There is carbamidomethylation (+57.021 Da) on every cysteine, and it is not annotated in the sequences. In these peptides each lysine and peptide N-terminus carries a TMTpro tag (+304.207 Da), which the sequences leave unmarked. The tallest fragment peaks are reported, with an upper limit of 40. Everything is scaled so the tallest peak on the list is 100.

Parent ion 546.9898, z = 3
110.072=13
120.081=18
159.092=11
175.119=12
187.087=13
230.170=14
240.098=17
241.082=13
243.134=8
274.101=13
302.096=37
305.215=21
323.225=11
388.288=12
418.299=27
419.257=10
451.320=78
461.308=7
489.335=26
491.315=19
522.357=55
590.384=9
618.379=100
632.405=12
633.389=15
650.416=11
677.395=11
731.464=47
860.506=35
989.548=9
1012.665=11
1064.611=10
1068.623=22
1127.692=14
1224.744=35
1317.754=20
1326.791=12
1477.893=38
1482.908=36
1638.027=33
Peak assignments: int. EL (243.13) | tag ion (305.22) | b1 (418.30) | y1 (451.32) | b2 (489.34) | y2 (522.36) | a3 (590.38) | b3 (618.38) | y3-H2O (632.41) | y3-NH3 (633.39) | y3 (650.42) | b4 (731.46) | b5 (860.51) | b6 (989.55)
Putative peptide: LAELEEQAK, probability 99%
Theoretical neutral mass: 1637.9485 Da
Intensity explained: 49%
Bond coverage: 8 of 8
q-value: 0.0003
Protein match: Staphylococcal nuclease domain-containing protein 1-like (LOC103052707, A0A9F2WGU7)
Precursor neutral mass: 1637.948 Da
Residues whose order the peaks leave open: none

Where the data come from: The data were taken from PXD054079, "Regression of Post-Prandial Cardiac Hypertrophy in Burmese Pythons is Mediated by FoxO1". The biological source of the sample is Python bivittatus. Recorded for this sample: material: heart ventricle tissue; mixed: pooled feeding timepoints (TMT multiplex). Proteolysis: trypsin. Spectrometer: Q Exactive HF-X. Fragments with a clear isotope pattern were recalculated as singly charged ions.